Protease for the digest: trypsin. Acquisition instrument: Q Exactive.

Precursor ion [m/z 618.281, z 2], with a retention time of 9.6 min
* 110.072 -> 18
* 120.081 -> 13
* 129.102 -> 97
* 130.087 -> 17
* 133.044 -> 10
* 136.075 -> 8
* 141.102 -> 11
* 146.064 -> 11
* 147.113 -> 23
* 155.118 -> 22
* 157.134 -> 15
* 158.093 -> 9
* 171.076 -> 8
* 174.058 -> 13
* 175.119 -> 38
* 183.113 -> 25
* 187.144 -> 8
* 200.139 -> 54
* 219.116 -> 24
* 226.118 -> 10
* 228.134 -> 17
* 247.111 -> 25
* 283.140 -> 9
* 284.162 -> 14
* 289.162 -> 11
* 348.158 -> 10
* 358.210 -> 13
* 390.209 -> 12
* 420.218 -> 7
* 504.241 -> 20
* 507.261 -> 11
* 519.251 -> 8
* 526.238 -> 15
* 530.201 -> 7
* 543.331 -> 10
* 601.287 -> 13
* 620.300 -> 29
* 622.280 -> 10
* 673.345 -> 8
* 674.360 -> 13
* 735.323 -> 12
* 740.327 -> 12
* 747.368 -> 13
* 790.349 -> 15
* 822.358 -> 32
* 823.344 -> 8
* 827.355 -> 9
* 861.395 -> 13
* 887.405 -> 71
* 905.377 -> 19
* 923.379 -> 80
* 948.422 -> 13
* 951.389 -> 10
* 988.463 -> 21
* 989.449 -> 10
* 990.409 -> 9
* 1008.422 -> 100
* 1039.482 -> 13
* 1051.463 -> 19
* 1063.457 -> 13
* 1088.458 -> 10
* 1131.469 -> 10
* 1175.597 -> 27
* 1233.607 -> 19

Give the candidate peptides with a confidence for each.
NLGESDTESAGR
Conf.: 0.99
Also possible: none found

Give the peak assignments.
1008.422,y10
200.139,a2
175.119,y1
822.358,y8
620.300,y6
228.134,b2
735.323,y7
390.209,y4
990.409,y10-H2O
158.093,y1-NH3
519.251,y5

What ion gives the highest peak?
The signal at m/z 1008.422 corresponds to y10, namely the last 10 residues (GESDTESAGR), charge 1+.